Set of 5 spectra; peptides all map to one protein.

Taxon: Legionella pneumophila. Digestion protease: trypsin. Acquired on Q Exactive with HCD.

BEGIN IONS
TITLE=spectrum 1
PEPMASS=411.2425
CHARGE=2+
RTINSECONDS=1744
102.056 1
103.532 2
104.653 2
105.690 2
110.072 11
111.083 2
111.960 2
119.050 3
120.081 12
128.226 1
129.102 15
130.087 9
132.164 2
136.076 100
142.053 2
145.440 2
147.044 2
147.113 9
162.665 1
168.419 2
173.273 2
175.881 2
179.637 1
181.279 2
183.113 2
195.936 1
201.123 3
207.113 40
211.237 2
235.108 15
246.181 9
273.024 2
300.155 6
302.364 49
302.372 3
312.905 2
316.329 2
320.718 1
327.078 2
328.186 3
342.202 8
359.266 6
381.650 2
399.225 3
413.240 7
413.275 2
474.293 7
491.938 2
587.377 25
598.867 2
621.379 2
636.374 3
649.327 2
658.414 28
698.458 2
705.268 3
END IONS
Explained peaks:
147.113	y1
246.181	y2
359.266	y3
474.293	y4
587.377	y5
658.414	y6
235.108	b2
129.102	y1-H2O
130.087	y1-NH3
207.113	a2
300.155	internal ALD
328.186	internal DLV
342.202	internal LDL
413.240	internal ALDL
136.076	Imm-Y
Putative IDs:
#1 YALDLVK	firm

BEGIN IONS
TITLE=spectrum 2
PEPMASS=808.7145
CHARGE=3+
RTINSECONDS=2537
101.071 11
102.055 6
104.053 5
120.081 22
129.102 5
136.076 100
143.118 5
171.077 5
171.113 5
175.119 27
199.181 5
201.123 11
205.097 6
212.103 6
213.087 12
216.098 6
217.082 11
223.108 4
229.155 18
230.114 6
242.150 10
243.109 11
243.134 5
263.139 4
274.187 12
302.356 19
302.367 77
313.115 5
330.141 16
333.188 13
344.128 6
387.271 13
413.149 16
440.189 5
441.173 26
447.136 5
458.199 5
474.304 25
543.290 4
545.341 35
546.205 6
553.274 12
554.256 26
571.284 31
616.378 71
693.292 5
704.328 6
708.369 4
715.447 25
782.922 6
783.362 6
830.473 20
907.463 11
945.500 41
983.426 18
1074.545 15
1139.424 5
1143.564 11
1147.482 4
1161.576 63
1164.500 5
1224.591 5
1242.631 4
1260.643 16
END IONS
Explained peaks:
175.119	y1
274.187	y2
387.271	y3
474.304	y4
545.341	y5
616.378	y6
715.447	y7
830.473	y8
945.500	y9
1074.545	y10
1161.576	y11
1260.643	y12
216.098	b2
330.141	b3
458.199	b4
571.284	b5
783.362	b7
1164.500	b10
1143.564	y11-H2O
1242.631	y12-H2O
313.115	b3-NH3
440.189	b4-H2O
441.173	b4-NH3
553.274	b5-H2O
554.256	b5-NH3
983.426	b9-H2O
1147.482	b10-NH3
101.071	a1
543.290	a5
143.118	internal VA-CO
171.113	internal VA
201.123	internal SL
212.103	internal AAS-H2O
213.087	internal PD
217.082	internal SE
230.114	internal AAS
242.150	internal QL
243.109	internal NQ
263.139	internal YV
344.128	internal PDM
447.136	internal SEDD
693.292	internal PDMSYV
102.055	Imm-E
104.053	Imm-M
136.076	Imm-Y
Putative IDs:
#1 QSNQLPDMSYVSEDDVAASLVR	firm

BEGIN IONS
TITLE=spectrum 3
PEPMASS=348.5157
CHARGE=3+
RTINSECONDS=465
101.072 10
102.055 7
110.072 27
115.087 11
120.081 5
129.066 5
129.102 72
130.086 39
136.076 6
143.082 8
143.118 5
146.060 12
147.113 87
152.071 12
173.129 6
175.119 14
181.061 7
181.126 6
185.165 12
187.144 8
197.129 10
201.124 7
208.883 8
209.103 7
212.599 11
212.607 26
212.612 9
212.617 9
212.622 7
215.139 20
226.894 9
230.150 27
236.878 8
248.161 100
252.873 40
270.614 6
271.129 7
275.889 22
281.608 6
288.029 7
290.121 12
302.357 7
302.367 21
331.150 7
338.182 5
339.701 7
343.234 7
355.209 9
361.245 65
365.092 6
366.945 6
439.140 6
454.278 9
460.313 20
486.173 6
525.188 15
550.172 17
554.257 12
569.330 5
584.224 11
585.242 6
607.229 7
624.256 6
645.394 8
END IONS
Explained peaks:
147.113	y1
248.161	y2
361.245	y3
181.126	y3++
460.313	y4
645.394	y6
584.224	b5
129.102	y1-H2O
130.086	y1-NH3
230.150	y2-H2O
343.234	y3-H2O
439.140	b4-NH3
187.144	internal IT-CO
197.129	internal IT-H2O
215.139	internal IT
101.072	Imm-Q
110.072	Imm-H
Putative IDs:
#1 NM[Oxidation]HGQVITK	firm

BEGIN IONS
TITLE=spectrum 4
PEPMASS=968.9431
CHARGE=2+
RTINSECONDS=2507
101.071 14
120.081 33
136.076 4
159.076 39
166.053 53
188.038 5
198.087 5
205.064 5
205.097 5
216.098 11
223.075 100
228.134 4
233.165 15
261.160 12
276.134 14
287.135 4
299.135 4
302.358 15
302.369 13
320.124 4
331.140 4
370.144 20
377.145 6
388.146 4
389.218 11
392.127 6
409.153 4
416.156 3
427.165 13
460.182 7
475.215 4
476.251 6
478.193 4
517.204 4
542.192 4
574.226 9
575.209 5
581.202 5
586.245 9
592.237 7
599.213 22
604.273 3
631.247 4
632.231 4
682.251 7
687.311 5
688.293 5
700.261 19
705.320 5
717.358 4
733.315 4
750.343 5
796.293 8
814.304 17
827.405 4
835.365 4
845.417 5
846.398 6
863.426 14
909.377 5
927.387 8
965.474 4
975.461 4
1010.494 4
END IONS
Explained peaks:
166.053	y1
223.075	y2
370.144	y3
427.165	y4
542.192	y5
599.213	y6
700.261	y7
814.304	y8
927.387	y9
261.160	b2
389.218	b3
476.251	b4
863.426	b8
1010.494	b9
159.076	y2-CH4SO
205.064	y2-H2O
409.153	y4-H2O
478.193	y5-CH4SO
581.202	y6-H2O
682.251	y7-H2O
796.293	y8-H2O
909.377	y9-H2O
845.417	b8-H2O
846.398	b8-NH3
233.165	a2
198.087	internal QS-H2O
205.097	internal GF
216.098	internal QS
228.134	internal IN
276.134	internal FQ
287.135	internal TNA
320.124	internal DGF
377.145	internal GDGF
388.146	internal NTGD
101.071	Imm-Q
120.081	Imm-F
Putative IDs:
#1 IFQSTTNAFINTGDGFGM[Oxidation]	firm

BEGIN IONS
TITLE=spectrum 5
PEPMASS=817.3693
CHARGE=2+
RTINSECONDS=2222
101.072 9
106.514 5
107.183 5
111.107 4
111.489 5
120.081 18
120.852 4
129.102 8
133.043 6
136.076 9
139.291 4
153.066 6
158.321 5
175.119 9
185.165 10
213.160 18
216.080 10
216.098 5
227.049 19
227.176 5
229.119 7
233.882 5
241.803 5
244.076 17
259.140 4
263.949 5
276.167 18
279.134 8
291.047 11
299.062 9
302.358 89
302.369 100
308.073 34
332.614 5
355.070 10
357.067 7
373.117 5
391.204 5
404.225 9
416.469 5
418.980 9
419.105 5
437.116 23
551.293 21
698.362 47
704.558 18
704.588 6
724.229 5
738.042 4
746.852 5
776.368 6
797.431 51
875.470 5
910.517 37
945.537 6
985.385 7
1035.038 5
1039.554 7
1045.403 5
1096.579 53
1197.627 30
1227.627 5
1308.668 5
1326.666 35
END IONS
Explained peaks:
175.119	y1
276.167	y2
404.225	y3
551.293	y4
698.362	y5
797.431	y6
910.517	y7
1039.554	y8
1096.579	y9
1197.627	y10
1326.666	y11
308.073	b2
437.116	b3
724.229	b6
259.140	y2-NH3
1308.668	y11-H2O
244.076	b2-CH4SO
373.117	b3-CH4SO
419.105	b3-H2O
133.043	a1
185.165	internal IV-CO
213.160	internal IV
101.072	Imm-Q
120.081	Imm-F
Putative IDs:
#1 C[Carbamidomethyl]M[Oxidation]ETGEIVFFQTR	firm

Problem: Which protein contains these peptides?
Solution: Succinate dehydrogenase flavoprotein subunit (sdhA, A0AAN5KTJ4).

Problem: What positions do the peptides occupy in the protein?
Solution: YALDLVK (165-171), CMETGEIVFFQTR (184-196), IFQSTTNAFINTGDGFGM (208-225), NMHGQVITK (363-371), QSNQLPDMSYVSEDDVAASLVR (423-444).

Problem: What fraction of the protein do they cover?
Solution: That is 69 of 589 residues, so 12%.